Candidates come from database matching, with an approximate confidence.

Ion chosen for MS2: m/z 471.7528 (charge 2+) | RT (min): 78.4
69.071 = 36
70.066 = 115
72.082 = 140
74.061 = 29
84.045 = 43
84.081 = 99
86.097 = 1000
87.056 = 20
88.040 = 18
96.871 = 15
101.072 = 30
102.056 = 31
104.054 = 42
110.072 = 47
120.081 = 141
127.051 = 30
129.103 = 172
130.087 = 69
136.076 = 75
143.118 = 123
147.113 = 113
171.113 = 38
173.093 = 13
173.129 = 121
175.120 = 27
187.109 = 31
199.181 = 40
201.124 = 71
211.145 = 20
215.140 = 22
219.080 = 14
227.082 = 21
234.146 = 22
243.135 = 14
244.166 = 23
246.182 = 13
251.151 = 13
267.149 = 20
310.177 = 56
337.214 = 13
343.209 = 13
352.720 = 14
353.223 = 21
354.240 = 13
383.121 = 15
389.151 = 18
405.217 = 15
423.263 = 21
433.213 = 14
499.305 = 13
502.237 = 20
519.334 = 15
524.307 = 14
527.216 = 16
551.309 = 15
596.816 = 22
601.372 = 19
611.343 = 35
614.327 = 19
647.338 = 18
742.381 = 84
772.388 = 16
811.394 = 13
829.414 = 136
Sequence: ISMSTLYK
Match probability: 0.99
Alternative assignments: none in contention
PTMs: none
Chemical formula: C42H71N9O13S
Matched intensity: 62%
Protein match: Nucleolar pre-ribosomal-associated protein 2 (URB2, P47108)
Location: 803-810
Order not shown by the fragments: none
Identified fragments: 74.061: T immonium | 84.081: K-NH3 immonium | 86.097: L/I immonium | 104.054: M immonium | 129.103: y(1)-H2O | 130.087: y(1)-NH3 | 136.076: Y immonium | 147.113: y(1) | 173.129: a(2) | 201.124: b(2) | 215.140: int TL | 219.080: int SM | 310.177: y(2) | 423.263: y(3) | 433.213: int MSTL | 502.237: b(5)-H2O | 524.307: y(4) | 611.343: y(5) | 742.381: y(6) | 829.414: y(7)

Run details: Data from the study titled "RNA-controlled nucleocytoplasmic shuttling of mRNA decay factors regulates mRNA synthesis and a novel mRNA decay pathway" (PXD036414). Sample source (organism): Saccharomyces cerevisiae. Conditions of this sample: treatment: anti-FLAG pull-down (bait Xrn1-FLAG); extract: SDS-PAGE in-gel tryptic digest. The sample was digested using trypsin. Mass spectrometer Q Exactive, fragmentation HCD.